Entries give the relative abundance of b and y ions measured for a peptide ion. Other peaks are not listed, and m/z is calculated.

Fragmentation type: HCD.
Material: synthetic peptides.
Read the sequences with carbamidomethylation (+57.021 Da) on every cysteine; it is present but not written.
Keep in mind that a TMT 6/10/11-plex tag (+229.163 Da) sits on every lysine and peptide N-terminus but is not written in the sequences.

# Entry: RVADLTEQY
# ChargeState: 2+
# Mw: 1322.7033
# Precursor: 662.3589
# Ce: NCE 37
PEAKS
(182.0812; 0.180) y1|(310.1397; 0.040) y2|(336.2055; 1.000) b4^2|(386.2713; 0.080) b1|(392.7476; 0.100) b5^2
(443.2714; 0.220) b6^2|(485.3397; 0.020) b2|(507.7927; 0.540) b7^2|(556.3768; 0.060) b3|(571.8220; 0.260) b8^2
(671.4038; 0.690) b4|(784.4879; 0.130) b5|(885.5355; 0.120) b6|(1014.5781; 0.280) b7|(1142.6367; 0.040) b8
$$$$

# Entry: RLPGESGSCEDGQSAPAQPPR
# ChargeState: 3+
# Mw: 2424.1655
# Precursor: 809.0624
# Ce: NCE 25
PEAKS
(175.1190; 0.020) y1|(272.1717; 0.010) y2|(333.1901; 0.150) y6^2|(368.7086; 0.020) y7^2|(369.2245; 0.390) y3
(386.2713; 0.020) b1|(391.7397; 0.100) b5^2|(435.2558; 0.010) b6^2|(463.7665; 0.010) b7^2|(497.2831; 0.050) y4
(499.3554; 0.040) b2|(507.2825; 0.020) b8^2|(568.3202; 0.030) y5|(587.2979; 0.070) b9^2|(651.8191; 0.170) b10^2
(665.3729; 0.550) y6|(709.3326; 1.000) b11^2|(736.4100; 0.140) y7|(737.8433; 0.070) b12^2|(782.4722; 0.020) b5
(801.8726; 0.400) b13^2|(823.4421; 0.310) y8|(845.3886; 0.250) b14^2|(880.9072; 0.530) b15^2|(929.4336; 0.020) b16^2
(951.5007; 0.040) y9|(963.9160; 0.060) y19^2|(964.9521; 0.080) b17^2|(1008.5221; 0.450) y10|(1013.5577; 0.020) b8
(1020.4580; 0.030) y20^2|(1028.9814; 0.430) b18^2|(1123.5491; 0.100) y11|(1252.5917; 0.040) y12|(1302.6310; 0.020) b10
(1417.6580; 0.030) b11|(1474.6793; 0.010) b12|(1602.7379; 0.010) b13|(1643.7078; 0.020) y16|(1760.8071; 0.020) b15
$$$$

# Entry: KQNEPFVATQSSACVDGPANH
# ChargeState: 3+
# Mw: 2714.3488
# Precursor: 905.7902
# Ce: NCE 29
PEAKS
(156.0768; 0.500) y1|(270.1197; 0.250) y2|(294.2177; 0.020) b1^2|(415.2684; 0.040) b3^2|(438.2096; 0.200) y4
(479.7897; 0.540) b4^2|(495.2310; 0.970) y5|(528.3161; 0.120) b5^2|(587.4281; 0.040) b1|(601.8503; 0.590) b6^2
(610.2579; 0.270) y6|(651.3845; 1.000) b7^2|(672.2859; 0.040) y13^2|(686.9031; 0.840) b8^2|(709.3264; 0.110) y7
(737.4269; 0.500) b9^2|(801.4562; 0.450) b10^2|(829.5296; 0.030) b3|(844.9722; 0.410) b11^2|(869.3571; 0.150) y8
(888.4882; 0.230) b12^2|(924.0068; 0.220) b13^2|(940.3942; 0.140) y9|(958.5722; 0.230) b4|(1004.0222; 0.200) b14^2
(1027.4261; 0.150) y10|(1053.5564; 0.180) b15^2|(1111.0698; 0.750) b16^2|(1114.4583; 0.260) y11|(1139.5806; 0.190) b17^2
(1202.6934; 0.040) b6|(1223.6255; 0.100) b19^2|(1242.5167; 0.050) y12|(1280.6470; 0.220) b20^2|(1301.7618; 0.070) b7
(1343.5645; 0.110) y13|(1372.7990; 0.070) b8|(1414.6016; 0.110) y14|(1473.8466; 0.030) b9|(1757.7911; 0.030) y17
$$$$

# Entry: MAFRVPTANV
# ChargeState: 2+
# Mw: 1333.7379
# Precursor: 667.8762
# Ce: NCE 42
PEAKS
(118.0863; 0.077) y1|(232.1292; 0.256) y2|(303.1663; 0.103) y3|(361.2107; 0.795) b1|(417.7465; 0.077) b5^2
(432.2478; 1.000) b2|(466.2729; 0.051) b6^2|(501.2667; 0.590) y5|(516.7968; 0.333) b7^2|(552.3153; 0.205) b8^2
(579.3162; 0.693) b3|(600.3351; 0.077) y6|(609.3367; 0.385) b9^2|(735.4174; 0.128) b4|(756.4363; 0.077) y7
(903.5047; 0.128) y8|(974.5418; 0.333) y9|(1032.5862; 0.051) b7
$$$$

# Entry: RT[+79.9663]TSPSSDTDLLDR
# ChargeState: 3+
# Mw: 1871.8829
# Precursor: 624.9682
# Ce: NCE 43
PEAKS
(175.1190; 1.000) y1|(193.6393; 0.230) b1^2|(284.1463; 0.220) b2^2|(290.1459; 0.100) y2|(386.2713; 0.070) b1
(403.2299; 0.120) y3|(516.3140; 0.640) y4|(571.2581; 0.040) b8^2|(631.3409; 0.130) y5|(679.2953; 0.060) b10^2
(732.3887; 0.300) y6|(847.4156; 0.080) y7|(934.4476; 0.130) y8|(1021.4796; 0.110) y9|(1118.5323; 0.130) y10
$$$$

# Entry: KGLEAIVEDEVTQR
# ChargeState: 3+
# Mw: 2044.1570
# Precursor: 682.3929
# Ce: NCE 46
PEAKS
(175.1190; 0.460) y1|(294.2177; 0.060) b1^2|(303.1775; 0.090) y2|(322.7284; 0.180) b2^2|(379.2704; 0.240) b3^2
(404.2252; 0.090) y3|(443.7917; 1.000) b4^2|(479.3103; 0.590) b5^2|(503.2936; 0.150) y4|(535.8524; 0.280) b6^2
(585.3865; 0.080) b7^2|(587.4281; 0.070) b1|(632.3362; 0.300) y5|(644.4496; 0.050) b2|(649.9078; 0.040) b8^2
(707.4213; 0.110) b9^2|(747.3632; 0.090) y6|(757.5336; 0.050) b3|(876.4058; 0.070) y7|(886.5762; 0.140) b4
(957.6133; 0.080) b5|(975.4742; 0.060) y8|(1070.6974; 0.030) b6|(1088.5582; 0.020) y9|(1159.5953; 0.030) y10
(1288.6379; 0.010) y11
$$$$

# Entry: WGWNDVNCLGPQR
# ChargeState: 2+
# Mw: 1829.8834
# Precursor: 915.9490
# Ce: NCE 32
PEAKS
(175.1190; 0.333) y1|(400.2303; 0.083) y3|(416.2495; 0.583) b1|(457.2518; 0.333) y4|(570.3358; 0.083) y5
(659.3503; 0.167) b3|(730.3665; 0.083) y6|(773.3932; 0.167) b4|(844.4094; 0.167) y7|(888.4202; 1.000) b5
(943.4778; 1.000) y8|(987.4886; 0.167) b6|(1058.5048; 0.250) y9|(1101.5315; 0.250) b7|(1172.5477; 0.250) y10
(1261.5621; 0.250) b8|(1358.6270; 0.250) y11|(1374.6462; 0.250) b9|(1415.6484; 0.833) y12|(1431.6677; 0.250) b10
(1656.7791; 0.167) b12
$$$$

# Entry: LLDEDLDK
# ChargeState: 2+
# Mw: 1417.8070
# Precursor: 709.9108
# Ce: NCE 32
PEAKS
(343.2543; 0.520) b1|(376.2757; 1.000) y1|(456.3383; 0.270) b2|(491.3027; 0.150) y2|(571.3653; 0.700) b3
(604.3867; 0.500) y3|(700.4079; 0.140) b4|(719.4137; 0.170) y4|(815.4348; 0.550) b5|(848.4563; 0.430) y5
(928.5189; 0.100) b6|(963.4832; 0.280) y6|(1043.5458; 0.520) b7|(1076.5673; 0.340) y7
$$$$

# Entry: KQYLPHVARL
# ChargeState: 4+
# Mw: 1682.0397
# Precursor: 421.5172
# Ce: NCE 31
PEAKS
(294.2177; 0.030) b1^2|(298.1874; 0.060) y5^2|(346.7137; 0.130) y6^2|(358.2470; 0.460) b2^2|(359.2401; 0.230) y3
(403.2558; 0.010) y7^2|(409.2534; 0.110) b6^3|(439.7787; 1.000) b3^2|(442.2762; 0.020) b7^3|(458.3085; 0.510) y4
(496.3207; 0.930) b4^2|(544.8470; 0.060) b5^2|(595.3674; 0.190) y5|(613.3765; 0.060) b6^2|(692.4202; 0.190) y6
$$$$

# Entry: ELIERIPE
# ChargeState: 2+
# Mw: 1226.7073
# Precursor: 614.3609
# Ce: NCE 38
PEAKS
(245.1132; 0.680) y2|(358.1973; 0.040) y3|(359.2128; 0.240) b1|(435.2582; 0.050) y7^2|(435.7660; 1.000) b5^2
(472.2969; 0.240) b2|(492.3080; 0.100) b6^2|(514.2984; 0.140) y4|(540.8344; 0.060) b7^2|(585.3809; 0.330) b3
(643.3409; 0.040) y5|(714.4235; 0.190) b4|(756.4250; 0.080) y6|(869.5091; 0.200) y7|(870.5247; 0.100) b5
$$$$

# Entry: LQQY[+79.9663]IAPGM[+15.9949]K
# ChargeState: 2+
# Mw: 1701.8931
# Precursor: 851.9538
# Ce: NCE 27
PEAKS
(343.2543; 0.640) b1|(376.2757; 0.390) y1|(471.3128; 0.470) b2|(523.3112; 0.090) y2|(599.3714; 0.150) b3
(677.3854; 1.000) y4|(748.4225; 0.340) y5|(842.4011; 0.280) b4|(861.5065; 0.130) y6|(955.4852; 0.380) b5
(1026.5222; 0.980) b6|(1232.5947; 0.060) y8|(1327.6318; 0.070) b9
$$$$

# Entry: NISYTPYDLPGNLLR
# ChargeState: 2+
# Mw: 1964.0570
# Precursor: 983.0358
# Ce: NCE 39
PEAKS
(175.1190; 0.300) y1|(288.2030; 0.050) y2|(344.2131; 0.820) b1|(401.2871; 0.040) y3|(457.2972; 0.330) b2
(515.3300; 0.020) y4|(544.3292; 0.400) b3|(572.3515; 0.030) y5|(669.4042; 0.250) y6|(707.3926; 0.240) b4
(782.4883; 1.000) y7|(808.4402; 0.300) b5|(897.5153; 0.040) y8|(1060.5786; 0.020) y9|(1068.5563; 0.020) b7
(1157.6313; 0.240) y10|(1183.5833; 0.190) b8|(1258.6790; 0.060) y11|(1296.6674; 0.040) b9|(1421.7423; 0.040) y12
(1508.7744; 0.070) y13|(1621.8584; 0.020) y14|(1790.9526; 0.010) b14
$$$$